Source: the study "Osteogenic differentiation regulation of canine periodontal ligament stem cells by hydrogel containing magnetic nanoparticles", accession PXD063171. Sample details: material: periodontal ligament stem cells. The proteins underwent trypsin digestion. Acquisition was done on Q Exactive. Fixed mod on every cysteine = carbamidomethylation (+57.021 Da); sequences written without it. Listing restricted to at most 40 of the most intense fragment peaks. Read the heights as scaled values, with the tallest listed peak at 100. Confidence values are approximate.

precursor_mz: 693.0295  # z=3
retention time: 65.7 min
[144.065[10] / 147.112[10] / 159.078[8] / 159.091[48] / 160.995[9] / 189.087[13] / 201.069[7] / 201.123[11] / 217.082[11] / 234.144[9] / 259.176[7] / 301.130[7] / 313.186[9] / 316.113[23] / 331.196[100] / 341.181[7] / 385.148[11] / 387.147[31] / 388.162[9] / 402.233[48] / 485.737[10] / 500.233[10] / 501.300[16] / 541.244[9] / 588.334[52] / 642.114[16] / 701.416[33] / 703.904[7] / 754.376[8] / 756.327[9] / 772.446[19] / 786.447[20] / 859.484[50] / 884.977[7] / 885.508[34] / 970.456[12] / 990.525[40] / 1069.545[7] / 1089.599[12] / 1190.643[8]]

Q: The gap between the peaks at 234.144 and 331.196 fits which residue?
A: The two peaks differ by 97.052; this matches proline (P), residue mass 97.053.

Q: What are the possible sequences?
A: DTWNSGILTVMSALSVAPSK
How sure: 99%

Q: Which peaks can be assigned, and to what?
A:
y_3	331.196
y_6	588.334
y_9	859.484
imm W	159.091
y_4	402.233
y_10	990.525
y_7	701.416
y_8	772.446
y_5	501.300
a_2	189.087
b_9-H2O	970.456
y_11	1089.599
b_2	217.082
int. TV	201.123
b_3-H2O	385.148
y_1	147.112
y_3-H2O	313.186
y_2	234.144
b_7-H2O	756.327
int. WNS	388.162
y_12	1190.643
int. WN	301.130

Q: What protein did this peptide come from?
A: MICOS complex subunit MIC13 (MICOS13, A0A8C0P833), residues 100 to 119.

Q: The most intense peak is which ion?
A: m/z 331.196: y_3, the last 3 residues (PSK), charge 1+.

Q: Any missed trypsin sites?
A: No site was missed.

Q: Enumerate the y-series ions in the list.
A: y1, y2, y3, y4, y5, y6, y7, y8, y9, y10, y11 and y12.